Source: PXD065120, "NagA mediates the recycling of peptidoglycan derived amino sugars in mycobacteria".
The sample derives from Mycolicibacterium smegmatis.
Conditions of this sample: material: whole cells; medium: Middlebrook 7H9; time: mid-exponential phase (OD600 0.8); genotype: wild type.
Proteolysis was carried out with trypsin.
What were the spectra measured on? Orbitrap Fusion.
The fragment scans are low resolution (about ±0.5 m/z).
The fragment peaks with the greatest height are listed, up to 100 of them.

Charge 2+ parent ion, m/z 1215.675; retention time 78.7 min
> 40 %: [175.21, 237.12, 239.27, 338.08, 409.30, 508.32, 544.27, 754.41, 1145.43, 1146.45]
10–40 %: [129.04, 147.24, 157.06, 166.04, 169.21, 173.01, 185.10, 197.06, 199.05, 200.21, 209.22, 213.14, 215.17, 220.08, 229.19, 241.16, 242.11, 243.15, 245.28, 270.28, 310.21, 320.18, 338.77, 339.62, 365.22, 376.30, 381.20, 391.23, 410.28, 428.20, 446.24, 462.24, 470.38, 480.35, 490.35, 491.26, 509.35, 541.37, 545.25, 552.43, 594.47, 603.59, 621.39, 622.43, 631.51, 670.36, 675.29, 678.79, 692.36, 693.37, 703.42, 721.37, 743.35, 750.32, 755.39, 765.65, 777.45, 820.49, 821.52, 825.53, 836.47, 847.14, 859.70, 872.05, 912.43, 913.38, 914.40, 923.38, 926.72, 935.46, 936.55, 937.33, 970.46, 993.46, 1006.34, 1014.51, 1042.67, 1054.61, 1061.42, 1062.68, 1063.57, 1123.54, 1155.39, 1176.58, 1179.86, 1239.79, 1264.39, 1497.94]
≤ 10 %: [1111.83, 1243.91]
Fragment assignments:
y3	376.30
y5	544.27
y7	754.41
y8	825.53
b2	237.12
b3	338.08
b4	409.30
b5	508.32
b6	621.39
b7	692.36
b9	820.49
b10	935.46
y1-H2O	129.04
b3-H2O	320.18
b4-H2O	391.23
b11-H2O	1014.51
a3	310.21
a4	381.20
a5	480.35
a8	721.37
b5 iso1	509.35
y5 iso1	545.25
b7 iso1	693.37
b10 iso1	936.55
Sequence: VHTAVLAGADPVIM[Oxidation]LTAPIPATQK - very high
PTMs: oxidation on M14
Formula: C109H184N28O32S
Explained intensity: 34%
Cleavages seen: 12 of 23
Source protein: Acyl-CoA dehydrogenase (MSMEG_5199, A0R2Q7)
Location: 268-291
Species: Mycolicibacterium smegmatis